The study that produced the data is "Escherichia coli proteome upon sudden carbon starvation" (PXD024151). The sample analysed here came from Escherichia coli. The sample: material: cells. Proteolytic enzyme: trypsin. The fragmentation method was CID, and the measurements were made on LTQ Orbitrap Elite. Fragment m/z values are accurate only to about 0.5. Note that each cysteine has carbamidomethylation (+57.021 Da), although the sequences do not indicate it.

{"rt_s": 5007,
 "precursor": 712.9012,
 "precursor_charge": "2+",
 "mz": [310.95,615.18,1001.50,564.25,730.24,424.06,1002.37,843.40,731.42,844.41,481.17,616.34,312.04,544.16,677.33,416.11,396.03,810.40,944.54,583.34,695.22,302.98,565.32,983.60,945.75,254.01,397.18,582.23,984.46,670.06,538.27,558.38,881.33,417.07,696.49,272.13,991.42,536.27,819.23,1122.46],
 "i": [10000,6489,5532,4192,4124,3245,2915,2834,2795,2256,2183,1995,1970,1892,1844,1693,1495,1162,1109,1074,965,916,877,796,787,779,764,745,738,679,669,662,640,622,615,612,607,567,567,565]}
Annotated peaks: y2 = 302.98; b3 = 310.95; a4 = 396.03; y3 = 416.11; y3+i = 417.07; b4 = 424.06; b5 = 481.17; y4 = 544.16; b6 = 582.23; y5 = 615.18; y5+i = 616.34; b7-H2O = 677.33; b7 = 695.22; y6 = 730.24; b8 = 810.40; y7 = 843.40; b9 = 881.33; y8 = 944.54; b10-H2O = 991.42; y9 = 1001.50; y9+i = 1002.37; b11 = 1122.46
Leading candidate: (pyro)-QAQIGTIDAQIKR, 99%
Modifications: cyclisation to pyroglutamate on the N-terminus
Precursor error: +6.7 ppm
Cleavages seen: 9 of 12
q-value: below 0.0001
Taxon: Escherichia coli
Stretches of unproven order: Q1-Q3, K12-R13